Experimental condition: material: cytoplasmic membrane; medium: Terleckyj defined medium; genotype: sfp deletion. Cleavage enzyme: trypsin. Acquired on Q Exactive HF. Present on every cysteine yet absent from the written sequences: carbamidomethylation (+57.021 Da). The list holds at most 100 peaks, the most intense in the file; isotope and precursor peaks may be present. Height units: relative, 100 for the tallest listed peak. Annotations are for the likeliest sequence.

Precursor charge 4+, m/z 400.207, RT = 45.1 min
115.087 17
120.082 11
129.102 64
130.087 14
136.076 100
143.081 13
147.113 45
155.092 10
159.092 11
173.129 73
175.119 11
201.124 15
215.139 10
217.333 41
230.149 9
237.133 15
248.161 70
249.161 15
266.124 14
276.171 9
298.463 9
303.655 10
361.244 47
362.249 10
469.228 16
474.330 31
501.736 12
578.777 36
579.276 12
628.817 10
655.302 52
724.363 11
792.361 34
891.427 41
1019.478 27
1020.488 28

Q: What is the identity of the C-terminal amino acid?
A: R (arginine).

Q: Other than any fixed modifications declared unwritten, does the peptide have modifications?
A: The answer is no.

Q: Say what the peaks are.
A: a2 (115.087) | Y immonium (136.076) | b2 (143.081) | W immonium (159.092) | y1 (175.119) | y3 (469.228) | y7-NH3^2+ (501.736) | y8^2+ (578.777) | y8^2+ 13C (579.276) | y4 (655.302) | y5 (792.361) | y6 (891.427)

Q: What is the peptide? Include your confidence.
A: AASIVHQVHWYMR (99%)